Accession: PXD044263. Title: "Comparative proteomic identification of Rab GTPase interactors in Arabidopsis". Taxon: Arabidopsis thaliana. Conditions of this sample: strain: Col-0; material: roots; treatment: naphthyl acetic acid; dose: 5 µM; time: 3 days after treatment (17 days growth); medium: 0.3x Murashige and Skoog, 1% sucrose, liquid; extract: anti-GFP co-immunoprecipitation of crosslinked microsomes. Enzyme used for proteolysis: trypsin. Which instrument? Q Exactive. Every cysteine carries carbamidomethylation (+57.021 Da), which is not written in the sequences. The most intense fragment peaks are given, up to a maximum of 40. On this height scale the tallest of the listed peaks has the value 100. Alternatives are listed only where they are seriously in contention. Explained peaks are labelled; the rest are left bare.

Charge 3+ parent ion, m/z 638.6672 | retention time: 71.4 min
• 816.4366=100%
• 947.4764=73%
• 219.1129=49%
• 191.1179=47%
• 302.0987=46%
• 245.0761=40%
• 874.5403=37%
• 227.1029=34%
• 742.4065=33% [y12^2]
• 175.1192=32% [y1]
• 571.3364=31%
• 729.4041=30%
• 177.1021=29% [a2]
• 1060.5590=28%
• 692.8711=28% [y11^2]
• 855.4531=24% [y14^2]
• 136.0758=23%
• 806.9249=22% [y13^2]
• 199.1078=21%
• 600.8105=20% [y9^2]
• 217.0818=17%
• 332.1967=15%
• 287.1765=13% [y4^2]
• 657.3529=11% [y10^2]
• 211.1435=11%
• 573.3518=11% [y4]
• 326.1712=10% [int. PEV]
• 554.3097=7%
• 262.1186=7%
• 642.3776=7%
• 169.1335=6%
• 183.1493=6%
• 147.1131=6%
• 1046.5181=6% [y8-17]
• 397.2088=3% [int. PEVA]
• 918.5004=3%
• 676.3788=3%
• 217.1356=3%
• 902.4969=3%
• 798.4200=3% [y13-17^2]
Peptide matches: {"GFPEVALHFVEDERIR": "99%"}
Modifications: none | Formula: C87H132N24O25 | Calculated monoisotopic mass: 1912.9795 Da | Precursor error: +0.1 ppm | Backbone bonds with an ion: 8 of 15 | Observed mass: 1912.980 Da